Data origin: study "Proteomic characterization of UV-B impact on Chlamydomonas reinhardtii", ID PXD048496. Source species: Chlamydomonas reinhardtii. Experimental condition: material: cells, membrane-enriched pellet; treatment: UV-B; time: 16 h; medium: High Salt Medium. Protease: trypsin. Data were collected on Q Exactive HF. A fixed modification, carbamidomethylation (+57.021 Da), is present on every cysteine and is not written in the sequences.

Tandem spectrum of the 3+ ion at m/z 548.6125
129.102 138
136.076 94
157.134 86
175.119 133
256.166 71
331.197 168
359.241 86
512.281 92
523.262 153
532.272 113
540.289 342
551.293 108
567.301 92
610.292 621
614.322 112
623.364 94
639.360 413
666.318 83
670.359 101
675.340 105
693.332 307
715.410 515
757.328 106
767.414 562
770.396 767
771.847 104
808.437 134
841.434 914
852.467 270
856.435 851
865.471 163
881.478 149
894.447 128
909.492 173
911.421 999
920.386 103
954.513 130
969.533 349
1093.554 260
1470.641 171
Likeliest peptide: VLKPGGTAYM(+15.99)SFSNR (confidence 90%)
Modifications: oxidation on M10 | Precursor mass error: +1.2 ppm | Explained intensity: 15% | Backbone bonds with an ion: 5 of 14 | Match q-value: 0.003 | Protein: Methyltransferase type 11 domain-containing protein (CHLRE_06g278236v5, A0A2K3DPB0) | Protein positions: 189-203 | Order taken from the database: V1-A8, F12-N14
Peak identities:
* 136.076 = Imm-Y
* 175.119 = y1
* 523.262 = y4
* 610.292 = y5
* 693.332 = y6-CH4SO
* 757.328 = y6
* 920.386 = y7
Looks chimeric with: VAGSEDDDHGALDIAR (3+, m/z 547.59): y3 359.241, y7 715.410, y8 852.467, y14 1470.641